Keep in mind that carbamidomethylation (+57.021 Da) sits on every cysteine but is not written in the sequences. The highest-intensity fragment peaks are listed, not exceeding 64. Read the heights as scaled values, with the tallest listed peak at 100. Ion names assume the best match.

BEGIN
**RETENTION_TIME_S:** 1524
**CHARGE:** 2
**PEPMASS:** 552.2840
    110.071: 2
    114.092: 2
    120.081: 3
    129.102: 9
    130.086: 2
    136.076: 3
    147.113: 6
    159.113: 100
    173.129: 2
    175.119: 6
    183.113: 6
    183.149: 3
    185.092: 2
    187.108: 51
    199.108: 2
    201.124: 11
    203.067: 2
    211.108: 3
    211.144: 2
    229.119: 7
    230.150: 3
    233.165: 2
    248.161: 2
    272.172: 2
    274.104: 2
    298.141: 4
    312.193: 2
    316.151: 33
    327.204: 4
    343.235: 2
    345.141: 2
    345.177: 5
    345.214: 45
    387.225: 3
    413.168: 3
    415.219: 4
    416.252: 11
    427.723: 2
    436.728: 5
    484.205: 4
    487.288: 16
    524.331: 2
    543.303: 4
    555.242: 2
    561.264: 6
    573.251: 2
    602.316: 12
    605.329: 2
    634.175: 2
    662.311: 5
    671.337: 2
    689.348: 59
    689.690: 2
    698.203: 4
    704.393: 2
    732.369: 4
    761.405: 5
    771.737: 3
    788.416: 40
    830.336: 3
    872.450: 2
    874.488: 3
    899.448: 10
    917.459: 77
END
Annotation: y1 +K (147.113), y2 +T (248.161), y3 +P (345.214), y4 +A (416.252), y5 +A (487.288), y6 +D (602.316), y7 +S (689.348), y7^2 (345.177), y8 +V (788.416), y9 +E (917.459), b2 +SV (187.108), b3 +E (316.151), b4 +V (415.219), y1-H2O (129.102), y1-NH3 (130.086), y2-H2O (230.150), y3-H2O (327.204), y7-H2O (671.337), y9-H2O (899.448), b3-H2O (298.141), a2 (159.113), a4 (387.225), internal PT (199.108), internal VE-CO (201.124), internal SD (203.067), internal VE-H2O (211.108), internal VE (229.119), internal SDA (274.104), internal SDAA (345.141)
Suggested sequence: SVEVSDAAPTK
Assignment confidence: 0.99
Other possibilities: -
Modified residues: none
Monoisotopic mass: 1102.5506 Da
Share of listed intensity explained: 83%
Bond coverage: 9 of 10
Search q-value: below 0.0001
Taxon: Cricetulus griseus
Residues whose order the peaks leave open: S1-V2

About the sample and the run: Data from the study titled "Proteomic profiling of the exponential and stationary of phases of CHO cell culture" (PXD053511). Sample source (organism): Cricetulus griseus. Conditions of this sample: strain: CHO-K1GS (non-antibody producing); material: cell pellet; medium: CD FortiCHO with 4 mM L-glutamine; treatment: cycloheximide before harvest; dose: 100 µg/ml for 5 min; time: 96 h (exponential phase). Digest: trypsin. Recorded with HCD fragmentation (instrument: Orbitrap Eclipse).